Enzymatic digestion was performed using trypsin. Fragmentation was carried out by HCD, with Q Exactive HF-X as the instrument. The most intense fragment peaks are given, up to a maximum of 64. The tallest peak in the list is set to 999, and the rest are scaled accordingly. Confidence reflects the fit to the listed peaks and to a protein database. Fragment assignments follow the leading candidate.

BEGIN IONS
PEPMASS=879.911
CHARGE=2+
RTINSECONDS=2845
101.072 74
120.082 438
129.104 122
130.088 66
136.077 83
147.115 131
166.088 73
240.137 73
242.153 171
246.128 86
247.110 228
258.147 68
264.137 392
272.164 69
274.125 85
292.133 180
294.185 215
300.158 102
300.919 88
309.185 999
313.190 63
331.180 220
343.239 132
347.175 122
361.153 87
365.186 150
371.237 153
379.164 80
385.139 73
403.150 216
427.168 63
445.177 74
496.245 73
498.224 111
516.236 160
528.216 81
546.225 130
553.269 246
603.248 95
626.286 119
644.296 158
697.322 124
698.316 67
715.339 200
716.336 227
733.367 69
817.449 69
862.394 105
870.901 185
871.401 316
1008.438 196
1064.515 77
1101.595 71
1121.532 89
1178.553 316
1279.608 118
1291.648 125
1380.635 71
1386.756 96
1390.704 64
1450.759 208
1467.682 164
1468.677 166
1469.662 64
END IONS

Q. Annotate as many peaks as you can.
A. 147.115: y1, 294.185: y2, 496.245: y4, 553.269: y5, 716.336: y6, 1008.438: y8, 1121.532: y9, 1178.553: y10, 1279.608: y11, 1380.635: y12, 1467.682: y13, 292.133: b2, 379.164: b3, 129.104: y1-H2O, 130.088: y1-NH3, 698.316: y6-H2O, 274.125: b2-H2O, 361.153: b3-H2O, 733.367: b7-H2O, 862.394: b8-H2O, 101.072: a1, 264.137: a2, 870.901: parent-H2O²⁺, 871.401: parent-NH3²⁺, 272.164: int. TGL, 300.158: int. GLE, 120.082: Imm-F, 136.077: Imm-Y, 1468.677: y13 13C

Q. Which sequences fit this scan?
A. QYSTTGLEYYGSDFK (confidence 0.99)

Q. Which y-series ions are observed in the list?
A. y1, y2, y4, y5, y6, y8, y9, y10, y11, y12 and y13.

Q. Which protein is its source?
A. Enterotoxin (KII88_03905, A0AB35FYU5, Leuconostoc gelidum), residues 569 to 583; it is shared, with other genes numbering 1.